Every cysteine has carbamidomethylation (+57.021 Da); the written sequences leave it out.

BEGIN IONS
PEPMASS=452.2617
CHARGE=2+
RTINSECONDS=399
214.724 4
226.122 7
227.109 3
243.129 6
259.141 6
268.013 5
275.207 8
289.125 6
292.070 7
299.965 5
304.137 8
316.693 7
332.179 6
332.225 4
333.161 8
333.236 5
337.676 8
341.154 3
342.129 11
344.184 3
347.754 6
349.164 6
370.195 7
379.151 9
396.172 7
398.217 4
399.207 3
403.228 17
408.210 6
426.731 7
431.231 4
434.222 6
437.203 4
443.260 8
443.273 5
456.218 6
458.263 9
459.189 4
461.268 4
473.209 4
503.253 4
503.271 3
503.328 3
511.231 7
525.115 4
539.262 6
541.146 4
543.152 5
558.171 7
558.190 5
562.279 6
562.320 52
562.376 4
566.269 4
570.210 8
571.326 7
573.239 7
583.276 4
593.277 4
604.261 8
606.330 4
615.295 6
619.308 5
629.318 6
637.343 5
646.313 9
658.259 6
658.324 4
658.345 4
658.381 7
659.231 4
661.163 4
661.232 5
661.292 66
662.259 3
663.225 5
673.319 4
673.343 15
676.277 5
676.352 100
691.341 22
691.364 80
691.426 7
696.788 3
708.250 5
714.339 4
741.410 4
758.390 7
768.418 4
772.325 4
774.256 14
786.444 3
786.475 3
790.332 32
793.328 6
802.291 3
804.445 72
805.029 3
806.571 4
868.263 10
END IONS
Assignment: VLETEGKK (confidence 99%)
Modified residues: none | Elemental formula: C39H70N10O14 | Calculated monoisotopic mass: 902.5073 Da | Mass error: +1.7 ppm | Share of listed intensity explained: 27% | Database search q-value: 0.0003 | Protein's organism: Caulobacter vibrioides | Neutral mass: 902.509 Da | Order not fixed by the main ion series: none
Peaks accounted for: 275.207 [y2], 332.225 [y3], 461.268 [y4], 562.320 [y5], 691.364 [y6], 804.445 [y7], 629.318 [b6], 673.343 [y6-H2O], 337.676 [y6-NH3 2+], 786.444 [y7-H2O], 443.260 [precursor-H2O 2+]

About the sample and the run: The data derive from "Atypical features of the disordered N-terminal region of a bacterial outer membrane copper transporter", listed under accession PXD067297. Organism: Caulobacter vibrioides NA1000. Sample details: strain: NA1000; medium: PYE. Proteins were digested with trypsin. Data acquired on timsTOF Pro.